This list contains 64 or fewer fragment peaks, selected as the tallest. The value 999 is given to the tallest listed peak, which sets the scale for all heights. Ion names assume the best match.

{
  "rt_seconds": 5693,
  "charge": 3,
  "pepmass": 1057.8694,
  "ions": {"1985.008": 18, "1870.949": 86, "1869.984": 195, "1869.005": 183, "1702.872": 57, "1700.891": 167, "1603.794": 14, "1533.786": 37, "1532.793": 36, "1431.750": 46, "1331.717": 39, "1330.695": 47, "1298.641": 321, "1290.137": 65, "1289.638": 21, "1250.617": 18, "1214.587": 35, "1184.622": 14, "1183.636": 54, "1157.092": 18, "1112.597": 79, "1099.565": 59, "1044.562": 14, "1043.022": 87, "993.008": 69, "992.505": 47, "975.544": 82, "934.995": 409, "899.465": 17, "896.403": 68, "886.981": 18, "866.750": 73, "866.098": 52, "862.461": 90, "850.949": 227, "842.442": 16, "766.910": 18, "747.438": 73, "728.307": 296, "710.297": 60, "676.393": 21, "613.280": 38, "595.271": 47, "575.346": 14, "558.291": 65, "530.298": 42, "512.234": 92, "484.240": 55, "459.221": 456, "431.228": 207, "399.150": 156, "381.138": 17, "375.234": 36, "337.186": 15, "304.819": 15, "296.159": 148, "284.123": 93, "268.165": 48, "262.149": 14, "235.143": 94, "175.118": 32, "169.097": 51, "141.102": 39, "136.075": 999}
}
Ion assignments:
y1 175.118
y2 262.149
y3 375.234
y5 575.346
y6 676.393
y7 747.438
y8 862.461
y9 975.544
y10 1112.597
y11 1183.636
y12 1330.695
y13 1431.750
y14 1532.793
y14 2+ 766.910
y16 1700.891
y16 2+ 850.949
y18 1869.005
y18 2+ 934.995
y19 2+ 992.505
y20 2+ 1043.022
y21 2+ 1099.565
y22 2+ 1157.092
y23 2+ 1214.587
y25 2+ 1298.641
y16-NH3 2+ 842.442
y25-H2O 2+ 1289.638
y25-NH3 2+ 1290.137
b3-H2O 296.159
b4-H2O 459.221
b5-H2O 558.291
int PA-CO 141.102
int PA 169.097
int VPA 268.165
int PAD 284.123
int PAPA 337.186
int PADD 399.150
int YVPA 431.228
int PADDL 512.234
int PADDLT 613.280
immonium Y 136.075
y19 2+ isotope 993.008
y14 isotope 1533.786
Shortlist:
  Q(+0.98)AIYVPADDLTDPAPATTFAHLDATTVLSR: 0.85
  QAIYVPADDLTDPAPATTFAHLDATTVLSR at M+1: 0.10
Deamidation and a 13C precursor both add about 1 Da.
Modifications: deamidation on Q1 | Source protein: ATP synthase F(1) complex subunit beta, mitochondrial (ATP5F1B, P06576) | Residues: 358-387 | Organism: Homo sapiens | Measured neutral mass: 3170.586 Da

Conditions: Biological source: Homo sapiens. Experimental condition: material: liver tissue; method: LC-MS/MS, Q Exactive HF. Peptides were fragmented with HCD.